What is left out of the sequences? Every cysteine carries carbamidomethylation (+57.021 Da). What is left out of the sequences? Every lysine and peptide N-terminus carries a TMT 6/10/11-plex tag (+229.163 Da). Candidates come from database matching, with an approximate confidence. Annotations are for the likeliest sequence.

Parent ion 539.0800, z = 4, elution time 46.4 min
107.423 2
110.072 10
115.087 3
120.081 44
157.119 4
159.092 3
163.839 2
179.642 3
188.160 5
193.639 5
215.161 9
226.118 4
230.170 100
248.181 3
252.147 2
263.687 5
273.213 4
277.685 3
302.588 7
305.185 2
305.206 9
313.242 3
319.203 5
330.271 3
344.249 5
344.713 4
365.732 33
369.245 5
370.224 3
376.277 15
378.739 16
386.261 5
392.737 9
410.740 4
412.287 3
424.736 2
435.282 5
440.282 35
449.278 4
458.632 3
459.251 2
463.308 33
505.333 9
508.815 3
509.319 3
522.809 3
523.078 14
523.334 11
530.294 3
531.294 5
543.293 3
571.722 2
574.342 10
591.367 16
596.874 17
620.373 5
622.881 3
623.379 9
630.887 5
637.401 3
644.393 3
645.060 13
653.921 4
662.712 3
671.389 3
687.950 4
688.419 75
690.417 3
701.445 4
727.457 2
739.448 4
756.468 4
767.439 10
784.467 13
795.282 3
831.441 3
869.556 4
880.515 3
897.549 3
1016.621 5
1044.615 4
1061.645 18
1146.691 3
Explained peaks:
| m/z | ion |
|---|---|
| 120.081 | imm(F) |
| 193.639 | b1++ |
| 230.170 | whole tag |
| 277.685 | b3++ |
| 344.713 | y4++ |
| 376.277 | y1 |
| 424.736 | b5++ |
| 440.282 | b2-NH3 |
| 463.308 | y2 |
| 523.078 | precursor-CH4SO++++ |
| 574.342 | y3-NH3 |
| 591.367 | y3 |
| 596.874 | y6++ |
| 637.401 | b4-CH4SO |
| 671.389 | y4-NH3 |
| 688.419 | y4 |
| 784.467 | b5-CH4SO |
| 831.441 | b5-NH3 |
| 880.515 | b11-H2O++ |
| 897.549 | b6-CH4SO |
| 1044.615 | b7-CH4SO |
Sequence: RAPM[Oxidation]FIFKPQSK
Confidence: secure, 99%
Molecular formula: C92[13C]12H168N21[15N]3O22S; Explained intensity: 55%; Backbone bonds with an ion: 8 of 11; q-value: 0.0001; Protein: Myotilin (Myot, Q9JIF9); Position in protein: 345-356; Organism: Mus musculus; Residues the ladder does not order: A2-P3, M4-F5, F7-K8

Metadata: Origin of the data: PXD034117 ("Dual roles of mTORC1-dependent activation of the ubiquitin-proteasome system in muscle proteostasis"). The sample derives from Mus musculus. Conditions of this sample: material: skeletal muscle. Cleavage enzyme: trypsin. The instrument used was Q Exactive HF.